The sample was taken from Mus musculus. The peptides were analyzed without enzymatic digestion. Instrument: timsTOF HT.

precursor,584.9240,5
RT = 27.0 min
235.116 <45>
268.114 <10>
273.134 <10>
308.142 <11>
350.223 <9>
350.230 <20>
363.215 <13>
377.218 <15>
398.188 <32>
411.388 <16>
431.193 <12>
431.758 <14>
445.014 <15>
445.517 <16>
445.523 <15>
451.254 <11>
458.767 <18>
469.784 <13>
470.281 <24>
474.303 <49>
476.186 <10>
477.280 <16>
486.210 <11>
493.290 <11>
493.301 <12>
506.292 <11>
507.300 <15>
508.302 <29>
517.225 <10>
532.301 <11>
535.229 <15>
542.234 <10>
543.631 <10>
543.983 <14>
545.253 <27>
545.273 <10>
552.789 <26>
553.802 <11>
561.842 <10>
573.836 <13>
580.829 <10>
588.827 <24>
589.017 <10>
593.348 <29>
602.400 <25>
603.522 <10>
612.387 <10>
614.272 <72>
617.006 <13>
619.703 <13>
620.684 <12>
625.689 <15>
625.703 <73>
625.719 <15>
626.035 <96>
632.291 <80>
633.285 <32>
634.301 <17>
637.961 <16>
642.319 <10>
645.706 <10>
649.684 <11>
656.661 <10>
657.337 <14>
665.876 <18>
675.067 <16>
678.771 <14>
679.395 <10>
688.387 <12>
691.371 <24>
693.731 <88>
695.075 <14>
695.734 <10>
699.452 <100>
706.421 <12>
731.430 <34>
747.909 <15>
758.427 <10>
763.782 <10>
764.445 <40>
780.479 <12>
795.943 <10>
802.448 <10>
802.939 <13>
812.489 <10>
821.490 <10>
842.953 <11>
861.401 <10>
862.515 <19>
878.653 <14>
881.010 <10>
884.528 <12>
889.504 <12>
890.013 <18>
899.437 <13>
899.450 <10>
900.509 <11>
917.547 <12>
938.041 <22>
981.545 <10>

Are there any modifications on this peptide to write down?
No, none.

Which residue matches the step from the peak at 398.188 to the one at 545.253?
The two peaks differ by 147.065; this matches phenylalanine (F), residue mass 147.068.

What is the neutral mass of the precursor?
2919.584 Da, where the mass equals 5 times (m/z − 1.00728).

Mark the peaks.
474.303 [y4] | 602.400 [y5 +K] | 699.452 [y6 +P] | 350.230 [y6++] | 862.515 [y7 +Y] | 431.758 [y7++] | 561.842 [y9++ +FL] | 889.504 [y14++] | 593.348 [y14+++] | 938.041 [y15++ +P] | 625.703 [y15+++] | 693.731 [y17+++ +GF] | 731.430 [y18+++ +I] | 763.782 [y19+++ +P] | 235.116 [b2 +PH] | 398.188 [b3 +Y] | 545.253 [b4 +F] | 273.134 [b4++] | 632.291 [b5 +S] | 899.437 [b8 +PIG] | 812.489 [y13-NH3++] | 881.010 [y14-NH3++] | 614.272 [b5-H2O] | 363.215 [int PHK] | 535.229 [int HYFS] | 626.035 [y15+++ isotope] | 890.013 [y14++ isotope]

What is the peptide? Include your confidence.
#1 PHYFSPIGFPHKRPHFLYPKSRLV | 99%